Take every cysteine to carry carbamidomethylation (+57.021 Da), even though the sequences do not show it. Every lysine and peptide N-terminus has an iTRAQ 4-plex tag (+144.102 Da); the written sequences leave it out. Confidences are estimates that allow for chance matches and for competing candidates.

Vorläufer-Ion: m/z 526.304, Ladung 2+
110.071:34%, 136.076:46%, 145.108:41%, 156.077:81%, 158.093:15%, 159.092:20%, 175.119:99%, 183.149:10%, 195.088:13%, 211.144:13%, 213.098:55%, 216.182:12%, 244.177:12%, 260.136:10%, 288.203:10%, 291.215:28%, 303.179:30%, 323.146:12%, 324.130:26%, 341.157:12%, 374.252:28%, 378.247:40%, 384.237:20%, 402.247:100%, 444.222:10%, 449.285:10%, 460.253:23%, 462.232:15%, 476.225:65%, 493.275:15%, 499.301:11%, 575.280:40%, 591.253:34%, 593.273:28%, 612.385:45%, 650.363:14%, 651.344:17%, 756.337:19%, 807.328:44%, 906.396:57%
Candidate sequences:
1. ASVPLVQGH - confident
Elemental formula: C44[13C]3H78N13[15N]O13
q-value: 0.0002
Measured neutral mass: 1050.593 Da
Residues the ladder does not order: A1-S2
Peak labels:
110.071:34% H immonium, 136.076:46% unknown, 145.108:41% intact tag, 156.077:81% y1, 158.093:15% unknown, 159.092:20% unknown, 175.119:99% unknown, 183.149:10% unknown, 195.088:13% y2-H2O, 211.144:13% unknown, 213.098:55% y2, 216.182:12% unknown, 244.177:12% unknown, 260.136:10% unknown, 288.203:10% unknown, 291.215:28% unknown, 303.179:30% b2, 323.146:12% y3-H2O, 324.130:26% y3-NH3, 341.157:12% y3, 374.252:28% a3, 378.247:40% unknown, 384.237:20% b3-H2O, 402.247:100% b3, 444.222:10% unknown, 449.285:10% unknown, 460.253:23% unknown, 462.232:15% unknown, 476.225:65% unknown, 493.275:15% unknown, 499.301:11% b4, 575.280:40% unknown, 591.253:34% unknown, 593.273:28% unknown, 612.385:45% b5, 650.363:14% y6, 651.344:17% unknown, 756.337:19% unknown, 807.328:44% unknown, 906.396:57% unknown

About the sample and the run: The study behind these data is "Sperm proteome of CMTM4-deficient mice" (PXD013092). Material from Mus musculus was analysed. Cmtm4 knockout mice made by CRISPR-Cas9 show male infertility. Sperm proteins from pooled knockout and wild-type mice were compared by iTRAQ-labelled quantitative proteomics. Recorded for this sample: material: sperm; itraq mix: Cmtm4 knockout and wild type. The digestion used trypsin. Instrument for these spectra: Q Exactive.